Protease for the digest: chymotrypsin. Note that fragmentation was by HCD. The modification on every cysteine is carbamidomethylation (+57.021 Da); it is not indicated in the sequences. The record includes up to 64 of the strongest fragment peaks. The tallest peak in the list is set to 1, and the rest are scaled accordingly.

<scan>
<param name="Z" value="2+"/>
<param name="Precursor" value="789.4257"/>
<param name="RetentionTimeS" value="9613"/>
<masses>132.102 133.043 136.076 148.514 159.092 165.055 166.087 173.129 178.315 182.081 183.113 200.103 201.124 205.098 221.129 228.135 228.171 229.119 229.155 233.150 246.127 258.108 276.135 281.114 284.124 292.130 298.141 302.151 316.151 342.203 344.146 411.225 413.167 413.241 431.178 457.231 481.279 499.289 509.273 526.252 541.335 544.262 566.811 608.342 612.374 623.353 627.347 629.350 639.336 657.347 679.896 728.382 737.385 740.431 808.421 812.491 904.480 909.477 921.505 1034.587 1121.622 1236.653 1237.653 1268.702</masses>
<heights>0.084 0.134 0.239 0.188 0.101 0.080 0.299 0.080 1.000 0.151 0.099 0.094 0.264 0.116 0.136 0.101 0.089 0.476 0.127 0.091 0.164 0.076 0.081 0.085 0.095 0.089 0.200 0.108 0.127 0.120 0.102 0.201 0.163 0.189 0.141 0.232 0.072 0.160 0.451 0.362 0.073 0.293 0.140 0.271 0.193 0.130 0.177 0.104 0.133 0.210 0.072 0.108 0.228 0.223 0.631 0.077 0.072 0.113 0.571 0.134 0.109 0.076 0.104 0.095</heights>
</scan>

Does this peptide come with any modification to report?
No modifications to list.

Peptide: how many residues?
Residues: 14.

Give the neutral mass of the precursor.
The calculation (m/z − 1.00728) × 2 returns 1576.837 Da.

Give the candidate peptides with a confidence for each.
1. LDLDSIIAEVKAQY	very strong

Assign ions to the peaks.
mz,ion
136.076,imm Y
182.081,y(1)
200.103,int AQ
201.124,a(2)
228.171,int VK
229.119,b(2)
292.130,y(2)-H2O
298.141,int LDS-H2O
316.151,int LDS
342.203,b(3)
344.146,int DLD
413.241,int IAEV
431.178,int DLDS
457.231,b(4)
509.273,y(4)
526.252,b(5)-H2O
544.262,b(5)
608.342,y(5)
629.350,a(6)
639.336,b(6)-H2O
657.347,b(6)
737.385,y(6)
808.421,y(7)
904.480,y(8)-NH3
921.505,y(8)
1034.587,y(9)
1121.622,y(10)
1236.653,y(11)
1237.653,y(11) isotope
1268.702,b(12)